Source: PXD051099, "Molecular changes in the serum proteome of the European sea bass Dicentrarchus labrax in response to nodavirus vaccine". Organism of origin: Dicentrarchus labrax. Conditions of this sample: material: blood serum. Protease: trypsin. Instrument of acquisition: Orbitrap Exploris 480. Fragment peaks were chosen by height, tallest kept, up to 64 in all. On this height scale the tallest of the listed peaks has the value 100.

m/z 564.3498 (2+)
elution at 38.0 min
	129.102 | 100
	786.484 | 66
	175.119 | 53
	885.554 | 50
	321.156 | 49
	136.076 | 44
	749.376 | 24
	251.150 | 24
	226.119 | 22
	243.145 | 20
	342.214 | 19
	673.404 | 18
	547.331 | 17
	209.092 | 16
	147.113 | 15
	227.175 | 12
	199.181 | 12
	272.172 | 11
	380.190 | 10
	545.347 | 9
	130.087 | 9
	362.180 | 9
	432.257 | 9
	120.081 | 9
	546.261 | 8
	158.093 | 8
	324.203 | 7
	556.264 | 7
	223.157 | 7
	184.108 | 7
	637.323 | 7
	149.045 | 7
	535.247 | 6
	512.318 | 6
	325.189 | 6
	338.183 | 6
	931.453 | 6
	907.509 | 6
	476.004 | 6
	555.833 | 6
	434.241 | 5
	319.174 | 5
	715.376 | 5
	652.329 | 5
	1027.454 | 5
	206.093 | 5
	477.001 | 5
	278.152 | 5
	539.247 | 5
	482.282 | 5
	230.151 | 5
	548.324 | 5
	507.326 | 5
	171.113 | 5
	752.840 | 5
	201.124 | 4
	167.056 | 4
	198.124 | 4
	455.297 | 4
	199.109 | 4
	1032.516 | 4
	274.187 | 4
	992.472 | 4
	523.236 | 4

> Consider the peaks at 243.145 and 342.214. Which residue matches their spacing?
The gap amounts to 99.069; the matching residue is valine (V) at residue mass 99.068.

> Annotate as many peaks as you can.
158.09 (y1-17); 175.12 (y1); 226.12 (b2-17); 243.15 (b2); 319.17 (y3); 324.20 (b3-18); 325.19 (b3-17); 342.21 (b3); 432.26 (y4); 455.30 (b4); 507.33 (y9^2+); 555.83 (prec-17^2+); 673.40 (y6); 786.48 (y7); 885.55 (y8)

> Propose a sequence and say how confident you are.
NKVLQIISGR (prob. 0.99)

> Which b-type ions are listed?
b2, b3 and b4.